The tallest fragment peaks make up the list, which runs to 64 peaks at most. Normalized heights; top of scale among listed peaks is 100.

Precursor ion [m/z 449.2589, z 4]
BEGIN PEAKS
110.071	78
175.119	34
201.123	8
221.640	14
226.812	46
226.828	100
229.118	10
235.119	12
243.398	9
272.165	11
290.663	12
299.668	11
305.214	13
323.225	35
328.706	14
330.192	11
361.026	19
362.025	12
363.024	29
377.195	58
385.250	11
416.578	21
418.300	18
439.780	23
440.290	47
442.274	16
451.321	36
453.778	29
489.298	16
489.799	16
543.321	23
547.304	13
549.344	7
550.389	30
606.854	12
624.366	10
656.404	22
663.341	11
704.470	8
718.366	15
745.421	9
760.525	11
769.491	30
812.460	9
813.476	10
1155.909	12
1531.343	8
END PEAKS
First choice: [TMTpro]-THLLHAVGNGIMAR, 90%; or [TMTpro]-HTLLHAVGNGIMAR, 5%
These differ by one swap of neighbours.
Formula: C72[13C]7H133N23[15N]2O20S
Calculated monoisotopic mass: 1793.0055 Da
Error: +0.6 ppm
Intensity explained: 41%
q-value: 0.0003
Residues whose order the peaks leave open: T1-H2, G8-N9, G10-I11, M12-A13
Annotated peaks (top candidate):
110.071	imm. H
377.195	y3
175.119	y1
769.491	b4
453.778	b5++
543.321	b2
656.404	b3
416.578	b9+++
489.799	b6++ 13C
489.298	b6++
718.366	y7
328.706	b3++
547.304	y5
305.214	cleaved tag
272.165	b2++
385.250	b4++
624.366	b9++

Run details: Digested with trypsin. Spectra were acquired on Orbitrap Fusion Lumos.